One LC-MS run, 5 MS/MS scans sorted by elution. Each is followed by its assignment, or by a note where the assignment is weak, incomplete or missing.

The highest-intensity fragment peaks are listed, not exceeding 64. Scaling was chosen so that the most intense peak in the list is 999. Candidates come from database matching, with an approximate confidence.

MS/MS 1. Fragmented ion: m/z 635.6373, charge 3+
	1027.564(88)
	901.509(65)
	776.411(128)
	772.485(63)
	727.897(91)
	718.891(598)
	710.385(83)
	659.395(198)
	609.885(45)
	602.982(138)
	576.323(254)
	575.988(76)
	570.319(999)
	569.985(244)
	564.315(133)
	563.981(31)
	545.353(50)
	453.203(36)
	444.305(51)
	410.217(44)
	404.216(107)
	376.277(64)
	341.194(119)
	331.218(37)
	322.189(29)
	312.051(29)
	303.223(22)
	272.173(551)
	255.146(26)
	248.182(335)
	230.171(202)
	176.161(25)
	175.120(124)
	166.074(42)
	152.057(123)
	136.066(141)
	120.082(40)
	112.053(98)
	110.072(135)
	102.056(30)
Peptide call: (+229.16)-TITNLEGS(+79.97)PSRS(+79.97)PR picked at isotope +1
Probability: 80%
Lower-ranked matches: (+229.16)-TITNLEGSPS(+79.97)RS(+79.97)PR picked at isotope +1 - 15%
The site of the modification is ambiguous.
Source protein: ERC protein 2 (ERC2, O15083)
Identified fragments, assuming the first:
	1027.564(88) (b8-H3PO4)
	901.509(65) (n/a)
	776.411(128) (n/a)
	772.485(63) (b5)
	727.897(91) (n/a)
	718.891(598) (n/a)
	710.385(83) (n/a)
	659.395(198) (b4)
	609.885(45) (n/a)
	602.982(138) (n/a)
	576.323(254) (n/a)
	575.988(76) (n/a)
	570.319(999) (n/a)
	569.985(244) (n/a)
	564.315(133) (n/a)
	563.981(31) (n/a)
	545.353(50) (b3)
	453.203(36) (y8-H3PO4++)
	444.305(51) (b2)
	410.217(44) (n/a)
	404.216(107) (n/a)
	376.277(64) (n/a)
	341.194(119) (y3-H3PO4)
	331.218(37) (b1)
	322.189(29) (n/a)
	312.051(29) (n/a)
	303.223(22) (a1)
	272.173(551) (y2)
	255.146(26) (y2-NH3)
	248.182(335) (n/a)
	230.171(202) (whole tag)
	176.161(25) (n/a)
	175.120(124) (y1)
	166.074(42) (n/a)
	152.057(123) (n/a)
	136.066(141) (n/a)
	120.082(40) (n/a)
	112.053(98) (n/a)
	110.072(135) (n/a)
	102.056(30) (E immonium)

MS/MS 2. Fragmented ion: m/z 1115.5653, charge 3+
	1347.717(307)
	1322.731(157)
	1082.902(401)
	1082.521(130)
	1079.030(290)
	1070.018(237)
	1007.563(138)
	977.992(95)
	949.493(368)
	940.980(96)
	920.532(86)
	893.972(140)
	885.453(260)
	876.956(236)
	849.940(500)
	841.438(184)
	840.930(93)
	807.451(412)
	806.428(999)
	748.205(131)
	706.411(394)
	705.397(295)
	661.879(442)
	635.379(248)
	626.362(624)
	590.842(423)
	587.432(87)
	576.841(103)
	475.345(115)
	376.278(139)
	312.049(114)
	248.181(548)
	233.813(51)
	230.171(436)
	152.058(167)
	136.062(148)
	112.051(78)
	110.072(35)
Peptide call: [+229.1629]-K[+229.1629]GGSYTQAASSDSAQGSDVS[+79.9663]LTAC[+58.0055]K[+229.1629]V picked at isotope +1
Probability: 45%
Lower-ranked matches: [+229.1629]-K[+229.1629]GGSYTQAASSDSAQGSDVSLT[+79.9663]AC[+58.0055]K[+229.1629]V picked at isotope +1 - 35%; [+229.1629]-K[+229.1629]GGSYTQAASSDSAQGS[+79.9663]DVSLTAC[+58.0055]K[+229.1629]V picked at isotope +1 - 10%
The site of the modification is ambiguous.
Source protein: HLA class I histocompatibility antigen, A alpha chain (HLA-A, P04439)
Identified fragments, assuming the first:
	1347.717(307) (n/a)
	1322.731(157) (b9)
	1082.902(401) (n/a)
	1082.521(130) (n/a)
	1079.030(290) (b18++)
	1070.018(237) (b18-H2O++)
	1007.563(138) (n/a)
	977.992(95) (b16++)
	949.493(368) (b15++)
	940.980(96) (b15-NH3++)
	920.532(86) (n/a)
	893.972(140) (n/a)
	885.453(260) (b14++)
	876.956(236) (b14-NH3++)
	849.940(500) (b13++)
	841.438(184) (b13-NH3++)
	840.930(93) (b13-H2O++)
	807.451(412) (n/a)
	806.428(999) (b12++)
	748.205(131) (n/a)
	706.411(394) (n/a)
	705.397(295) (b10++)
	661.879(442) (b9++)
	635.379(248) (n/a)
	626.362(624) (b8++)
	590.842(423) (b7++)
	587.432(87) (b1)
	576.841(103) (n/a)
	475.345(115) (y2)
	376.278(139) (n/a)
	312.049(114) (n/a)
	248.181(548) (n/a)
	233.813(51) (n/a)
	230.171(436) (whole tag)
	152.058(167) (n/a)
	136.062(148) (n/a)
	112.051(78) (n/a)
	110.072(35) (n/a)

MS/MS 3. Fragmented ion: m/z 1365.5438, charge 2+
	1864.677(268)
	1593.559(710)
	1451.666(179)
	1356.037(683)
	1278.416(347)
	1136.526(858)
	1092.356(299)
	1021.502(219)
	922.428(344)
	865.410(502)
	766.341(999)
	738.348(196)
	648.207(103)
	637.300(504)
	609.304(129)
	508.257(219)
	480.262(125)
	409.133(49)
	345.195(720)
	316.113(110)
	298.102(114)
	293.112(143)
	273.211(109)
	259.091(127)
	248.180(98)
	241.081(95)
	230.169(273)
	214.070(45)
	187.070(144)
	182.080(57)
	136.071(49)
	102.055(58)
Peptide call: (+229.16)-DYTYRDYGHS(+79.97)SS(+79.97)RDDYPSR picked at isotope +1
Probability: 10%
Lower-ranked matches: (+229.16)-DYTYRDYGHS(+79.97)S(+79.97)SRDDYPSR picked at isotope +1 - 10%; (+229.16)-DYTYRDYGHSS(+79.97)S(+79.97)RDDYPSR picked at isotope +1 - 10%; none of these - 70%
The site of the modification is ambiguous.
Identified fragments, assuming the first:
	1864.677(268) (n/a)
	1593.559(710) (n/a)
	1451.666(179) (n/a)
	1356.037(683) (precursor-H2O++)
	1278.416(347) (n/a)
	1136.526(858) (n/a)
	1092.356(299) (n/a)
	1021.502(219) (n/a)
	922.428(344) (n/a)
	865.410(502) (n/a)
	766.341(999) (n/a)
	738.348(196) (n/a)
	648.207(103) (n/a)
	637.300(504) (y5)
	609.304(129) (b3)
	508.257(219) (b2)
	480.262(125) (a2)
	409.133(49) (n/a)
	345.195(720) (b1)
	316.113(110) (n/a)
	298.102(114) (n/a)
	293.112(143) (n/a)
	273.211(109) (n/a)
	259.091(127) (n/a)
	248.180(98) (n/a)
	241.081(95) (n/a)
	230.169(273) (whole tag)
	214.070(45) (n/a)
	187.070(144) (n/a)
	182.080(57) (n/a)
	136.071(49) (n/a)
	102.055(58) (n/a)

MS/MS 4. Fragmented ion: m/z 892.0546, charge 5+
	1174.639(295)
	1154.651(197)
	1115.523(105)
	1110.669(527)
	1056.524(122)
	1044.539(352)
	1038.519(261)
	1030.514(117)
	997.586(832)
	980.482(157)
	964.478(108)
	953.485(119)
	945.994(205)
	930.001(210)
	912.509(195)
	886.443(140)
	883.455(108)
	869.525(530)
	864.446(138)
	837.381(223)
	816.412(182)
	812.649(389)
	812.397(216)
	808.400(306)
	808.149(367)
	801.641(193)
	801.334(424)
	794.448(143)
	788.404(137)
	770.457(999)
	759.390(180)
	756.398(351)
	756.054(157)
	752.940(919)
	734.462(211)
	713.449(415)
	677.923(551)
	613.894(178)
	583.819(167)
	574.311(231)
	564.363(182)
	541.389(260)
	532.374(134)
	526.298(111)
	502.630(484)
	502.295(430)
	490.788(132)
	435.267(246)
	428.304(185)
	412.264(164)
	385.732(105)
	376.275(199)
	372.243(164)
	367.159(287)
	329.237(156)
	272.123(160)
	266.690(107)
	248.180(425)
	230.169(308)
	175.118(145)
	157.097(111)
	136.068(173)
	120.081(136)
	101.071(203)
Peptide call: (+229.16)-VVLGDGVQLPPGDYSTT(+79.97)PGGTLFSTT(+79.97)PGGTRIIYDRK(+229.16) picked at isotope +2
Probability: 25%
Lower-ranked matches: (+229.16)-VVLGDGVQLPPGDYS(+79.97)TTPGGTLFSTT(+79.97)PGGTRIIYDRK(+229.16) picked at isotope +2 - 15%; (+229.16)-VVLGDGVQLPPGDYSTT(+79.97)PGGTLFS(+79.97)TTPGGTRIIYDRK(+229.16) picked at isotope +2 - 5%; (+229.16)-VVLGDGVQLPPGDY(+79.97)STTPGGTLFSTT(+79.97)PGGTRIIYDRK(+229.16) picked at isotope +2 - 5%; none of these - 50%
The site of the modification is ambiguous.
Identified fragments, assuming the first:
	1174.639(295) (y20-H3PO4++)
	1154.651(197) (n/a)
	1115.523(105) (y28+++)
	1110.669(527) (b9)
	1056.524(122) (n/a)
	1044.539(352) (n/a)
	1038.519(261) (n/a)
	1030.514(117) (n/a)
	997.586(832) (b8)
	980.482(157) (n/a)
	964.478(108) (n/a)
	953.485(119) (n/a)
	945.994(205) (n/a)
	930.001(210) (n/a)
	912.509(195) (n/a)
	886.443(140) (n/a)
	883.455(108) (n/a)
	869.525(530) (b7)
	864.446(138) (n/a)
	837.381(223) (n/a)
	816.412(182) (n/a)
	812.649(389) (n/a)
	812.397(216) (n/a)
	808.400(306) (n/a)
	808.149(367) (n/a)
	801.641(193) (n/a)
	801.334(424) (n/a)
	794.448(143) (n/a)
	788.404(137) (n/a)
	770.457(999) (b6)
	759.390(180) (n/a)
	756.398(351) (n/a)
	756.054(157) (n/a)
	752.940(919) (y11++)
	734.462(211) (n/a)
	713.449(415) (n/a)
	677.923(551) (n/a)
	613.894(178) (n/a)
	583.819(167) (n/a)
	574.311(231) (n/a)
	564.363(182) (n/a)
	541.389(260) (b3)
	532.374(134) (y2)
	526.298(111) (n/a)
	502.630(484) (y11+++ M+1)
	502.295(430) (y11+++)
	490.788(132) (n/a)
	435.267(246) (n/a)
	428.304(185) (b2)
	412.264(164) (n/a)
	385.732(105) (n/a)
	376.275(199) (y1)
	372.243(164) (n/a)
	367.159(287) (internal PPGD)
	329.237(156) (b1)
	272.123(160) (internal DGV)
	266.690(107) (y2++)
	248.180(425) (n/a)
	230.169(308) (whole tag)
	175.118(145) (n/a)
	157.097(111) (n/a)
	136.068(173) (n/a)
	120.081(136) (F immonium)
	101.071(203) (Q immonium)

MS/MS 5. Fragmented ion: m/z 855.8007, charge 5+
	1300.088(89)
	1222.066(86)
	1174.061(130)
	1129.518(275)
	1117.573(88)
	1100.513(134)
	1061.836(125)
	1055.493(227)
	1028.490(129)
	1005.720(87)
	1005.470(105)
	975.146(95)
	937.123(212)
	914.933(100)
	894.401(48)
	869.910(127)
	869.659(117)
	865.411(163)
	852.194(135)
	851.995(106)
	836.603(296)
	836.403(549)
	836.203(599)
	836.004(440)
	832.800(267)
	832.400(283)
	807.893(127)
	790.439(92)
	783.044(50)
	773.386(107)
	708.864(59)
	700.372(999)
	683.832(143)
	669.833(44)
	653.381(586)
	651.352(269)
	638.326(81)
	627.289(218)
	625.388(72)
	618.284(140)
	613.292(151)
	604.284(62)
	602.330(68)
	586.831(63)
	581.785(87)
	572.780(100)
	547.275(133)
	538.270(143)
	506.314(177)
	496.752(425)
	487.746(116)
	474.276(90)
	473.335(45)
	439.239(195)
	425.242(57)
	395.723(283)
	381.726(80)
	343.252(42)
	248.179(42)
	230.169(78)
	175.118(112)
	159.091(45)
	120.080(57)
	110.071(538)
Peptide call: [+229.1629]-LYFHSDTC[+58.0055]LPLRPQEMEVDS[+79.9663]EDEK[+229.1629]DPEWLR picked at isotope +1
Probability: 85%
Lower-ranked matches: none of these - 15%
Source protein: Polycomb protein SUZ12 (SUZ12, Q15022)
Identified fragments:
	1300.088(89) (n/a)
	1222.066(86) (y18-H3PO4++)
	1174.061(130) (n/a)
	1129.518(275) (n/a)
	1117.573(88) (n/a)
	1100.513(134) (n/a)
	1061.836(125) (n/a)
	1055.493(227) (n/a)
	1028.490(129) (n/a)
	1005.720(87) (n/a)
	1005.470(105) (n/a)
	975.146(95) (n/a)
	937.123(212) (n/a)
	914.933(100) (n/a)
	894.401(48) (n/a)
	869.910(127) (n/a)
	869.659(117) (n/a)
	865.411(163) (y12-H3PO4++)
	852.194(135) (precursor-NH3^5)
	851.995(106) (precursor-H2O^5)
	836.603(296) (precursor-H3PO4^5 M+3)
	836.403(549) (precursor-H3PO4^5 M+2)
	836.203(599) (precursor-H3PO4^5 M+1)
	836.004(440) (precursor-H3PO4^5)
	832.800(267) (n/a)
	832.400(283) (n/a)
	807.893(127) (y11-H3PO4++)
	790.439(92) (b4)
	783.044(50) (n/a)
	773.386(107) (y10++)
	708.864(59) (y9++)
	700.372(999) (y5)
	683.832(143) (n/a)
	669.833(44) (n/a)
	653.381(586) (b3)
	651.352(269) (y8++)
	638.326(81) (n/a)
	627.289(218) (n/a)
	625.388(72) (a3)
	618.284(140) (n/a)
	613.292(151) (n/a)
	604.284(62) (n/a)
	602.330(68) (internal DEK[+229.1629])
	586.831(63) (y7++)
	581.785(87) (n/a)
	572.780(100) (n/a)
	547.275(133) (b7++)
	538.270(143) (b7-H2O++)
	506.314(177) (b2)
	496.752(425) (b6++)
	487.746(116) (b6-H2O++)
	474.276(90) (y3)
	473.335(45) (n/a)
	439.239(195) (b5++)
	425.242(57) (n/a)
	395.723(283) (b4++)
	381.726(80) (n/a)
	343.252(42) (b1)
	248.179(42) (n/a)
	230.169(78) (whole tag)
	175.118(112) (y1)
	159.091(45) (W immonium)
	120.080(57) (F immonium)
	110.071(538) (H immonium)

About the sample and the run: The biological material was derived from Homo sapiens. The study compares two structurally related multi-kinase inhibitors, foretinib and cabozantinib, in lung cancer cells to explain their different anticancer activity. This dataset holds IMAC phosphoproteomics of H1155 cells treated with either drug or DMSO in duplicate, with all six samples combined in one TMT 6-plex pool and split into fractions. Conditions of this sample: strain: NCI-H1155; material: cells; health: lung cancer cell line; dose: 1 µM; time: 3 h; extract: IMAC phosphopeptide enrichment; tmt channels: DMSO vehicle, foretinib, cabozantinib (duplicates each). Digestion of the proteins employed trypsin. The peptides were measured on Q Exactive.